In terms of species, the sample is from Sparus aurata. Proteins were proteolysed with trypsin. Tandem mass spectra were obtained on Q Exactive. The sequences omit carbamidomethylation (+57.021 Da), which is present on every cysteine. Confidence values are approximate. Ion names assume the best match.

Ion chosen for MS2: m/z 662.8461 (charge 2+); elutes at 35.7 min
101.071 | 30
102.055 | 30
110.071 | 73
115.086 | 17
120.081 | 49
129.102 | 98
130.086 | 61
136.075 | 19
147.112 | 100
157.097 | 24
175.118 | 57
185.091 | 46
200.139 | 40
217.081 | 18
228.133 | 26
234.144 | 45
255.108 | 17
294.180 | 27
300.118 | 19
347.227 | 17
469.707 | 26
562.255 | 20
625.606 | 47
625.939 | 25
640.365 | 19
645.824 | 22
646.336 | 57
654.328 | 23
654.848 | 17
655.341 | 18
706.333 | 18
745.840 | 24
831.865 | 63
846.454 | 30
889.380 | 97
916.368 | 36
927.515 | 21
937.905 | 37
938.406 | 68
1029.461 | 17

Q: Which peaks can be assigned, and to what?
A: H immonium = 110.071, y1-H2O+ = 129.102, y1-NH3+ = 130.086, y1+ = 147.112, a2+ = 200.139, b2+ = 228.133, y2+ = 234.144, int PSD = 300.118, y3+ = 347.227, y6+ = 646.336, precursor-NH3++ = 654.328, y8+ = 846.454

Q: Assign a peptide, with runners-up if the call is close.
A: NLNHSLPSDLSK, probability 0.99

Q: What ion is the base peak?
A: The m/z 147.112 peak is y1+, meaning the last residue (K), charge 1+.

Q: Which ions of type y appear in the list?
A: y1, y2, y3, y6 and y8.

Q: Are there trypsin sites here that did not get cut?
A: No.